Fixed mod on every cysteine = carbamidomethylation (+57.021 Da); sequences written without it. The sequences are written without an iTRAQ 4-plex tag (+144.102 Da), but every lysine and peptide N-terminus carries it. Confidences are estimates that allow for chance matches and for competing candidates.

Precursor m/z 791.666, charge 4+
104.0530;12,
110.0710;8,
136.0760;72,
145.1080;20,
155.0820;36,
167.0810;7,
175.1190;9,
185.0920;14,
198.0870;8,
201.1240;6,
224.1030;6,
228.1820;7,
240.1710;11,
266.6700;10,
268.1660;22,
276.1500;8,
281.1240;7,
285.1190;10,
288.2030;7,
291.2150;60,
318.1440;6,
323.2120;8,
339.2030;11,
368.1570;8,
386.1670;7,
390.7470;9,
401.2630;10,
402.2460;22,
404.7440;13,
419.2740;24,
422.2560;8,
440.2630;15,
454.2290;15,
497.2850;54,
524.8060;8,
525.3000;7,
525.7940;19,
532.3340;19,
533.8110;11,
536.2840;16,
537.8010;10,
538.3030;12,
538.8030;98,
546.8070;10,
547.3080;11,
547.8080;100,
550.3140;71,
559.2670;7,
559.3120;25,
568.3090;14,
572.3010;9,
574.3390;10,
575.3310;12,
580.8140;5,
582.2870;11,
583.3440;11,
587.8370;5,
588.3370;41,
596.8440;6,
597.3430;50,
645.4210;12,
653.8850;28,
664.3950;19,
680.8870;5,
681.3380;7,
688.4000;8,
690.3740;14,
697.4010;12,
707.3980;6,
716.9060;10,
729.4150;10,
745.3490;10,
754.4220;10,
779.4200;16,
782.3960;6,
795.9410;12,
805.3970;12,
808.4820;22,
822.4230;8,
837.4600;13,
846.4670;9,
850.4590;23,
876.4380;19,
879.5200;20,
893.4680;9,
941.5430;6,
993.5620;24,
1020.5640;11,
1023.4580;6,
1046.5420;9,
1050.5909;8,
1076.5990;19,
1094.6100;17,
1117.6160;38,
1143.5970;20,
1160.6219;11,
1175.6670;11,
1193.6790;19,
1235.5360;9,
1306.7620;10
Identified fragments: 291.2150 y1, 419.2740 y2, 550.3140 y3, 707.3980 y4, 822.4230 y5, 893.4680 y6, 1160.6219 y9, 580.8140 y9++, 532.3340 b2, 266.6700 b2++, 645.4210 b3, 323.2120 b3++, 808.4820 b4, 404.7440 b4++, 879.5200 b5, 440.2630 b5++, 993.5620 b6, 497.2850 b6++, 1094.6100 b7, 547.8080 b7++, 1193.6790 b8, 597.3430 b8++, 1306.7620 b9, 653.8850 b9++, 697.4010 b10++, 754.4220 b12++, 401.2630 y2-H2O, 402.2460 y2-NH3, 690.3740 y4-NH3, 805.3970 y5-NH3, 876.4380 y6-NH3, 1046.5420 y8-NH3, 1143.5970 y9-NH3, 572.3010 y9-NH3++, 1076.5990 b7-H2O, 538.8030 b7-H2O++, 1175.6670 b8-H2O, 588.3370 b8-H2O++, 688.4000 b10-H2O++, 716.9060 b11-H2O++, 795.9410 b13-H2O++, 846.4670 b14-H2O++, 155.0820 int. PG, 201.1240 int. TV, 268.1660 int. PGI, 318.1440 int. YPG, 339.2030 int. PGIA, 454.2290 int. PGIAD, 104.0530 imm M, 136.0760 imm Y, 145.1080 cleaved tag
ID: KDLYANTVLSGGTTMYPGIADR[Deamidated]MQK (0.45); alternatively KDLYANTVLSGGTTMYPGLADR[Deamidated]MQK (0.45)
I/L variants: identical fragment masses.
Measured neutral mass: 3162.635 Da

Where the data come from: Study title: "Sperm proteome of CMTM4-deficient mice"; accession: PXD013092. Derived from Mus musculus. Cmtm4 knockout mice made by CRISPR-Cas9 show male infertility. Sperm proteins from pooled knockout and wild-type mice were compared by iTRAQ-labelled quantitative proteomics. The sample: material: sperm; itraq mix: Cmtm4 knockout and wild type. Digestion enzyme: trypsin. MS instrument: Q Exactive.